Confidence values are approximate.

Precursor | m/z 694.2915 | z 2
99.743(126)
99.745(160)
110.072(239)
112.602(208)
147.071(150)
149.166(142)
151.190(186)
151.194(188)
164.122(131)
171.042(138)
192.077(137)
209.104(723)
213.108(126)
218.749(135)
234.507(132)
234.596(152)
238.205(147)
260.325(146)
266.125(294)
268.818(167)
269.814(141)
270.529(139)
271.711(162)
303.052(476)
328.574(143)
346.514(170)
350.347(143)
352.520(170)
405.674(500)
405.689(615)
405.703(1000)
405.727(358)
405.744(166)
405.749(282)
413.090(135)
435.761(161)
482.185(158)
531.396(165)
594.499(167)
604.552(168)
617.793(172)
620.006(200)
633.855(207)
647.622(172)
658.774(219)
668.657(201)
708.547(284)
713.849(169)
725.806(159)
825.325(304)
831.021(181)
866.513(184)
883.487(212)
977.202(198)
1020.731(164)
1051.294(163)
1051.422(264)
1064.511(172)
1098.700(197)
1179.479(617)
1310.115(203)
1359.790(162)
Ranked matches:
  AHGAPEPEGEDEK with a sodium ion in place of a proton (+21.982 Da) (unlocalised) (low, 40%)
Neutral mass: 1386.568 Da
Annotation: immonium H 110.072 | b2 209.104 | b3 266.125 | y12^2 658.774 | y7 825.325 | y9 1051.422 | y11 1179.479

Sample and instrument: The analysed material came from Homo sapiens. Cleavage enzyme: trypsin. Acquisition details: instrument Q Exactive HF, fragmentation CID.